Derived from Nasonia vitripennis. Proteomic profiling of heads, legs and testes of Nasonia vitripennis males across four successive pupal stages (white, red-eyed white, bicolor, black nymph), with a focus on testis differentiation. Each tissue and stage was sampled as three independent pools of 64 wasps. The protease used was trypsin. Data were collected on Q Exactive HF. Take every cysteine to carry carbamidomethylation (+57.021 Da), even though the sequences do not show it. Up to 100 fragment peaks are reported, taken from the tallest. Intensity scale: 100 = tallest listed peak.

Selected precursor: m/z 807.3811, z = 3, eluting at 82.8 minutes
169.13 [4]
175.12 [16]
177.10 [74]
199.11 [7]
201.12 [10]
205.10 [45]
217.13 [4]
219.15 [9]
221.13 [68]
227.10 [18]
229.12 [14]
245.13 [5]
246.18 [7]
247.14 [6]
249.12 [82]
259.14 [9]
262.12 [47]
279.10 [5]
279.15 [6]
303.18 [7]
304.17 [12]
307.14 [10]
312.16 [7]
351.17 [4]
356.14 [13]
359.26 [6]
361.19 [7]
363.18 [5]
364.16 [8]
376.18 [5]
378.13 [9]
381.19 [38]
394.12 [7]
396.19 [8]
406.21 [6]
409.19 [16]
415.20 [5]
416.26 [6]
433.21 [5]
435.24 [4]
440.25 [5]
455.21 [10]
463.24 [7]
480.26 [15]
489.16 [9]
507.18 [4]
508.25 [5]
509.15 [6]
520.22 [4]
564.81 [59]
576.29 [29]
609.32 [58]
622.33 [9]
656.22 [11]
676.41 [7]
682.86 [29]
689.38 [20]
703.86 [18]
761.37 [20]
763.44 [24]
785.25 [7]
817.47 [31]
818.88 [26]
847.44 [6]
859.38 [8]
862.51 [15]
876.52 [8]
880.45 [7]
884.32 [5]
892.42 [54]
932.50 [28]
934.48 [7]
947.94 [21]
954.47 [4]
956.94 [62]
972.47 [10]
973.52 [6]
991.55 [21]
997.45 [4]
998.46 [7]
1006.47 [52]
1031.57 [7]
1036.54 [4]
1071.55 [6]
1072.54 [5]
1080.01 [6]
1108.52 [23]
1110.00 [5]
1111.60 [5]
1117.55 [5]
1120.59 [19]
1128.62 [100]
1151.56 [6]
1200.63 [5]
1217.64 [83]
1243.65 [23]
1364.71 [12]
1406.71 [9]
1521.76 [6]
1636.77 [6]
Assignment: GFGFVEFDDYDPVDKICLQR - very high, 99%
Modifications: only the fixed ones | Chemical formula: C110H158N26O34S | Theoretical neutral mass: 2419.1154 Da | Mass error: +2.5 ppm | Matched intensity: 57% | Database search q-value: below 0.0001 | Protein match: RRM domain-containing protein (100123675, A0A7M7PZM6) | Residues: 150-169 | Species: Nasonia vitripennis | Neutral mass: 2419.121 Da | Residues the ladder does not order: G1-F2
Annotation:
- y(1), 175.12
- a(2), 177.10
- int. VE-CO, 201.12
- b(2), 205.10
- int. FV-CO, 219.15
- int. VE, 229.12
- int. FV, 247.14
- b(3), 262.12
- int. DY, 279.10
- y(2), 303.18
- int. GFV, 304.17
- int. DPV, 312.16
- int. FVE, 376.18
- int. FDD, 378.13
- a(4), 381.19
- int. DDY, 394.12
- b(4), 409.19
- y(3), 416.26
- int. GFVE, 433.21
- int. PVDK, 440.25
- a(5), 480.26
- b(5), 508.25
- int. DDYD, 509.15
- y(9)++, 564.81
- y(4), 576.29
- y(10)++, 622.33
- y(5), 689.38
- y(11)++, 703.86
- y(12)++, 761.37
- y(6), 817.47
- y(13)++, 818.88
- y(14)++, 892.42
- y(7), 932.50
- y(15)-H2O++, 947.94
- y(15)++, 956.94
- y(16)++, 1006.47
- y(8), 1031.57
- y(17)++, 1080.01
- y(18)++, 1108.52
- y(9)-NH3, 1111.60
- y(9), 1128.62
- y(10), 1243.65
- y(11), 1406.71
- y(13), 1636.77